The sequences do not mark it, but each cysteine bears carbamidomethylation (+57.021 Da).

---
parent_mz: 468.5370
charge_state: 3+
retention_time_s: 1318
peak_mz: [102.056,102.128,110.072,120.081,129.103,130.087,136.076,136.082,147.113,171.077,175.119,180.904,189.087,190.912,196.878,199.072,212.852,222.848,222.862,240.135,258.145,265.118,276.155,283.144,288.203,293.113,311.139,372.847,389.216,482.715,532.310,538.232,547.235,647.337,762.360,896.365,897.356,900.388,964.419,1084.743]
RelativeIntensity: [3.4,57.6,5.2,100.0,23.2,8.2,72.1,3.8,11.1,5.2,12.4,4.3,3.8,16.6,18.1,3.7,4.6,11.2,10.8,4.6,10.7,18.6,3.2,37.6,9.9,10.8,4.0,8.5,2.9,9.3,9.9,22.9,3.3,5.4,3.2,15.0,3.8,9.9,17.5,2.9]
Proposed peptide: FYESDDDQKEK (confidence 0.99)
Bond coverage: 7 of 10
Protein's organism: Homo sapiens
Ions assigned:
147.113 → y1
276.155 → y2
532.310 → y4
647.337 → y5
762.360 → y6
964.419 → y8
482.715 → y8 2+
547.235 → y9 2+
311.139 → b2
129.103 → y1-H2O
130.087 → y1-NH3
258.145 → y2-H2O
538.232 → y9-H2O 2+
283.144 → a2
265.118 → int YE-CO
293.113 → int YE
102.056 → immonium E
120.081 → immonium F
136.076 → immonium Y

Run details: Origin (species): Homo sapiens. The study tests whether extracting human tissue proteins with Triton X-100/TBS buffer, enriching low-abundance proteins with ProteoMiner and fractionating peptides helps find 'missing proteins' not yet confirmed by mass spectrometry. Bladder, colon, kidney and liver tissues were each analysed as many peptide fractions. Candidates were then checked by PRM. Precursor fragmentation: HCD.